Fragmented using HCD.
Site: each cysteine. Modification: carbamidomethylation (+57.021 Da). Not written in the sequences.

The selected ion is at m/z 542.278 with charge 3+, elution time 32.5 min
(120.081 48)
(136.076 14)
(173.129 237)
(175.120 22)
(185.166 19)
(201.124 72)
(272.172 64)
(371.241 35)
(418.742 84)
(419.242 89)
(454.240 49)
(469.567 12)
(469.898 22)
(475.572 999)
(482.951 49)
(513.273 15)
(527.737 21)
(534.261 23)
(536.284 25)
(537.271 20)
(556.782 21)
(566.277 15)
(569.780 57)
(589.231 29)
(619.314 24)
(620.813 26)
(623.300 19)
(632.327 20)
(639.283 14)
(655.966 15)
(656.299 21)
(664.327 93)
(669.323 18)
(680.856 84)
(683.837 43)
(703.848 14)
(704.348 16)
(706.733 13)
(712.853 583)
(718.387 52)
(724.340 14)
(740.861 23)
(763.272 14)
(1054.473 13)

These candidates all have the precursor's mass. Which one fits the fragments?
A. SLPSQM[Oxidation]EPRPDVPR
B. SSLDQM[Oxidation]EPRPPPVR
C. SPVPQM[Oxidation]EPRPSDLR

A

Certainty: 99%
Ion assignments:
* 475.572 = y12(3+)
* 712.853 = y12(2+)
* 173.129 = a2
* 664.327 = y11(2+)
* 419.242 = y7(2+) isotope
* 418.742 = y7(2+)
* 680.856 = y12-CH4SO(2+)
* 201.124 = b2
* 272.172 = y2
* 371.241 = y3
* 589.231 = PSQM[Oxidation]E internal
* 620.813 = y10(2+)
* 175.120 = y1
* 556.782 = y9(2+)
* 632.327 = y11-CH4SO(2+)
* 704.348 = y12-H2O(2+) isotope
* 513.273 = b5
* 703.848 = y12-H2O(2+)